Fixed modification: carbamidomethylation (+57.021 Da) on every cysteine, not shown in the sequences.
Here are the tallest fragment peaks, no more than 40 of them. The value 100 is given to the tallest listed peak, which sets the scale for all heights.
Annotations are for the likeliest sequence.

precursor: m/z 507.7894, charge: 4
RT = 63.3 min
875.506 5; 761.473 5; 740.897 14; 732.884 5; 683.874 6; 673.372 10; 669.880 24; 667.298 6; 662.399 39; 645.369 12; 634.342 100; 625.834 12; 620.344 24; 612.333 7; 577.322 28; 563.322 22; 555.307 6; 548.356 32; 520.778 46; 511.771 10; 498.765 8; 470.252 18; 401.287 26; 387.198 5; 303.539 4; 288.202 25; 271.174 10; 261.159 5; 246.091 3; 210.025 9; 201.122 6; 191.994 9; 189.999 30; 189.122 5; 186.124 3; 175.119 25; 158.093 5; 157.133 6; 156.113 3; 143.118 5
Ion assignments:
175.119 y1 +R
288.202 y2 +L
401.287 y3 +L
548.356 y4 +F
662.399 y5 +N
761.473 y6 +V
875.506 y7 +N
387.198 b3 +RTE
470.252 b8++
520.778 b9++ +T
577.322 b10++ +L
634.342 b11++ +N
683.874 b12++ +V
740.897 b13++ +N
158.093 y1-NH3
271.174 y2-NH3
645.369 y5-NH3
511.771 b9-H2O++
625.834 b11-NH3++
261.159 int FL
Proposed sequence: RTELRPGETLNVNFLLR - secure
Error: +0.4 ppm
Bonds covered: 10 of 16
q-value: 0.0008
From protein: Complement C3 (C3, P01024)
Precursor neutral mass: 2027.128 Da
Residues whose order the peaks leave open: R1-E3, L4-E8

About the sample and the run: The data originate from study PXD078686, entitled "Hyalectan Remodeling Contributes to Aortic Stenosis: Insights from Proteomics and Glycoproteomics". This one is from Homo sapiens. Recorded for this sample: material: aortic valve leaflet; extract: 4 M guanidine hydrochloride extract (core matrisome), deglycosylated. Digest: trypsin. Setup: Q Exactive HF, HCD.